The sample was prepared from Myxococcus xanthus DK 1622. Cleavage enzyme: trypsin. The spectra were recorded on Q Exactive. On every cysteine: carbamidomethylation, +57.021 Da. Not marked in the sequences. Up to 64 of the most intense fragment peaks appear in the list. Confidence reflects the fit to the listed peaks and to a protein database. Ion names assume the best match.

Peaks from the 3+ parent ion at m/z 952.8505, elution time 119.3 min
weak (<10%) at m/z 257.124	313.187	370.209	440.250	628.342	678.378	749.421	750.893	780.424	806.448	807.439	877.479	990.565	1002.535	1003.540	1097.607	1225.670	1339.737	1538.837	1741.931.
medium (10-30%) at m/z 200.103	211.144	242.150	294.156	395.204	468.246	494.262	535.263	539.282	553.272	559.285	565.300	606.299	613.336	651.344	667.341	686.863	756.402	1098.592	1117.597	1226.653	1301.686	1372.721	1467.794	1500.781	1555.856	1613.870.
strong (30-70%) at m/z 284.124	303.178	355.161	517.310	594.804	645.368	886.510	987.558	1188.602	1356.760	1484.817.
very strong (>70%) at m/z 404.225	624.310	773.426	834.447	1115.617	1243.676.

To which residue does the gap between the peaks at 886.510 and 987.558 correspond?
The gap is 101.048, which matches threonine (T), residue mass 101.048.

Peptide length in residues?
It has 27 residues.

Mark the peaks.
200.103 internal-AQ; 211.144 internal-PL; 242.150 internal-QL; 257.124 internal-QQ; 284.124 internal-PAD; 294.156 b(3); 303.178 y(2); 313.187 internal-LAQ; 355.161 internal-PADA; 370.209 internal-QLQ; 395.204 b(4); 404.225 y(3); 468.246 internal-PADAL; 494.262 internal-PLPAD; 517.310 y(4); 535.263 b(6)-H2O; 539.282 internal-PADALA; 553.272 b(6); 559.285 b(12) 2+; 565.300 internal-PLPADA; 594.804 b(13) 2+; 606.299 b(7)-H2O; 613.336 y(10)-H2O 2+; 624.310 b(7); 628.342 y(5)-NH3; 645.368 y(5); 651.344 b(14) 2+; 686.863 b(15) 2+; 750.893 b(16) 2+; 756.402 y(6)-NH3; 773.426 y(6); 806.448 a(9); 807.439 b(17) 2+; 834.447 b(9); 886.510 y(7); 987.558 y(8); 1002.535 b(11); 1003.540 y(18)-NH3 2+; 1097.607 y(9)-H2O; 1098.592 y(9)-NH3; 1115.617 y(9); 1188.602 b(13); 1225.670 y(10)-H2O; 1226.653 y(10)-NH3; 1243.676 y(10); 1301.686 b(14); 1339.737 y(11)-NH3; 1356.760 y(11); 1372.721 b(15); 1467.794 y(12)-NH3; 1484.817 y(12); 1500.781 b(16); 1538.837 y(13)-NH3; 1555.856 y(13); 1613.870 b(17); 1741.931 b(18)

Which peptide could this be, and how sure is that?
GHVTSAAPLPADALAQLQQTLQQLTQR, near certain